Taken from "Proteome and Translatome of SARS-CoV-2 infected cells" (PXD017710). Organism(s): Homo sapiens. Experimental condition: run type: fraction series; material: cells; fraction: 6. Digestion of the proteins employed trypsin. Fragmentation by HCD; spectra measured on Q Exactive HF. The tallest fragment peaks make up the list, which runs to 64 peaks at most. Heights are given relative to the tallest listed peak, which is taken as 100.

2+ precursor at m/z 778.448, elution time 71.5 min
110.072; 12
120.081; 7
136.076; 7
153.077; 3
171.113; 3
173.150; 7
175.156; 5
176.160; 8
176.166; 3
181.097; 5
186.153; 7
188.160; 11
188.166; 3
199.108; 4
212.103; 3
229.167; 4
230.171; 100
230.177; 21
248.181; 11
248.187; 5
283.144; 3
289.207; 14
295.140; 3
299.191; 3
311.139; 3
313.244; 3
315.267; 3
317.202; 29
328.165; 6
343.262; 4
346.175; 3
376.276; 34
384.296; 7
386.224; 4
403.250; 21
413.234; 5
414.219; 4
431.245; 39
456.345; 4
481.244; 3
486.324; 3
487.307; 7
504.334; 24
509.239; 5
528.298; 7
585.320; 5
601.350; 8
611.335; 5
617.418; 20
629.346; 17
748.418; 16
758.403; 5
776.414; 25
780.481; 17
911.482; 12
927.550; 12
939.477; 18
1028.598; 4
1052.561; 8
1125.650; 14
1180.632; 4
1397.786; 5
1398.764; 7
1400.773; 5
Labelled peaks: 376.276 [y1 +K(+229.16)] | 504.334 [y2 +Q] | 617.418 [y3 +L] | 780.481 [y4 +Y] | 927.550 [y5 +F] | 1028.598 [y6 +T] | 1125.650 [y7 +P] | 317.202 [b1 +(+229.16)-S] | 431.245 [b2 +N] | 528.298 [b3 +P] | 629.346 [b4 +T] | 776.414 [b5 +F] | 939.477 [b6 +Y] | 1052.561 [b7 +L] | 486.324 [y2-H2O] | 487.307 [y2-NH3] | 413.234 [b2-H2O] | 414.219 [b2-NH3] | 611.335 [b4-H2O] | 758.403 [b5-H2O] | 289.207 [a1] | 403.250 [a2] | 601.350 [a4] | 748.418 [a5] | 911.482 [a6] | 171.113 [internal PT-CO] | 181.097 [internal PT-H2O] | 199.108 [internal PT] | 212.103 [internal NP] | 283.144 [internal FY-CO] | 311.139 [internal FY] | 328.165 [internal PTF-H2O] | 346.175 [internal PTF] | 509.239 [internal PTFY] | 120.081 [imm. F] | 136.076 [imm. Y] | 230.171 [whole tag]
Plausible peptides:
1. (+229.16)-SNPTFYLQK(+229.16): 0.99
Modifications: a TMT 6/10/11-plex tag on the N-terminus and a TMT 6/10/11-plex tag on K9; Bonds covered: 8 of 8; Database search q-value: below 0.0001; Protein: Acyl-CoA dehydrogenase family member 11 (ACAD11, Q709F0); Protein positions: 54-62; Neutral mass: 1554.881 Da; Residues the ladder does not order: none